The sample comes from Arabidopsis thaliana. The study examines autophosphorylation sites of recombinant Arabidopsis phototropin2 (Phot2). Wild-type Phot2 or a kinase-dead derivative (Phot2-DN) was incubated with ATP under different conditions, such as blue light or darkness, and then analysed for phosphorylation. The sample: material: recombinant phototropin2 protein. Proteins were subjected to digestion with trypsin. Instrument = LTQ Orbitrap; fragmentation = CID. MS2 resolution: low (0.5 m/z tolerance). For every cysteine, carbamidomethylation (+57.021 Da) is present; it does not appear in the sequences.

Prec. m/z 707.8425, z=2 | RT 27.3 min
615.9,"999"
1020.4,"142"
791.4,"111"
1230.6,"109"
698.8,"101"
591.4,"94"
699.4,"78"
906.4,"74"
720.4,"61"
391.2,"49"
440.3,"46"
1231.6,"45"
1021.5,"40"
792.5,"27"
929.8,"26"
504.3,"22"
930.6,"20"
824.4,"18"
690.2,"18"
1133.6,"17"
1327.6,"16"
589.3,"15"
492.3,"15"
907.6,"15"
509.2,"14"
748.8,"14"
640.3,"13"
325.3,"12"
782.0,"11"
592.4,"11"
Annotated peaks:
| m/z | ion |
|---|---|
| 391.2 | y3 +SER |
| 504.3 | y4 +L |
| 591.4 | y5 +S |
| 720.4 | y6 +E |
| 791.4 | y7 +A |
| 906.4 | y8 +D |
| 1020.4 | y9 +N |
| 1230.6 | y11 +PL |
| 615.9 | y11 2+ |
| 824.4 | b8 |
| 492.3 | b5-NH3 |
| 698.8 | prec-H2O 2+ |
| 592.4 | y5 M+1 |
| 792.5 | y7 M+1 |
| 907.6 | y8 M+1 |
| 1021.5 | y9 M+1 |
| 1231.6 | y11 M+1 |
Top hit: PSPLNDAESLSER
Est. probability: 99%
Also possible: nothing close
Mods: none
Formula: C58H95N17O24
Theoretical neutral mass: 1413.6736 Da
Matched intensity: 87%
Cleavages seen: 8 of 12
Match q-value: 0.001
Stretches of unproven order: P1-S2, P3-L4, S11-R13